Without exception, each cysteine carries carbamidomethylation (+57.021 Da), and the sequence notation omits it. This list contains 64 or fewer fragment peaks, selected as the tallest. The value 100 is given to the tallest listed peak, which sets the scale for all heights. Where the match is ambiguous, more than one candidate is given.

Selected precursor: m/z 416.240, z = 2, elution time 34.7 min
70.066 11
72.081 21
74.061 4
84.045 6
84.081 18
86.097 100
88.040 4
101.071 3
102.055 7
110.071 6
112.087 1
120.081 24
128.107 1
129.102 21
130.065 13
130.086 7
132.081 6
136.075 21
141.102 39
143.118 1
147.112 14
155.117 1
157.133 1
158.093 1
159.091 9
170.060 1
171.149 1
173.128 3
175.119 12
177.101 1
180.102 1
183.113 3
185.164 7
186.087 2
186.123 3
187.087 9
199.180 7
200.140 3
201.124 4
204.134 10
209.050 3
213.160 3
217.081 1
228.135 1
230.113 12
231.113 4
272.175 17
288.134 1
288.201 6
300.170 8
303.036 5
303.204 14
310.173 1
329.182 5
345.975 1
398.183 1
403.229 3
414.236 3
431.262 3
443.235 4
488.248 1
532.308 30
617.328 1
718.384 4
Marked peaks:
147.112 y1 +K
204.134 y2 +G
303.204 y3 +V
431.262 y4 +Q
532.308 y5 +T
718.384 y6 +W
300.170 b2 +LW
129.102 y1-H2O
130.086 y1-NH3
186.123 y2-H2O
414.236 y4-NH3
272.175 a2
200.140 internal QV-CO
228.135 internal QV
230.113 internal TQ
288.134 internal WT
329.182 internal TQV
72.081 immonium V
74.061 immonium T
84.045 immonium Q-NH3
84.081 immonium K-NH3
86.097 immonium L/I
101.071 immonium Q
159.091 immonium W
Best hit: LWTQVGK
Probability correct: 0.99
Mods: none
Theoretical neutral mass: 830.4650 Da
Matched intensity: 58%
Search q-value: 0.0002
Organism: Nasonia vitripennis
Neutral mass: 830.465 Da
Order taken from the database: none

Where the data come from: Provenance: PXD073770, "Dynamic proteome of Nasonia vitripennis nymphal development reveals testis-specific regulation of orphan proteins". Sampled organism(s): Nasonia vitripennis. Enzymatic digestion was performed using trypsin. Tandem mass spectra were obtained on Q Exactive HF.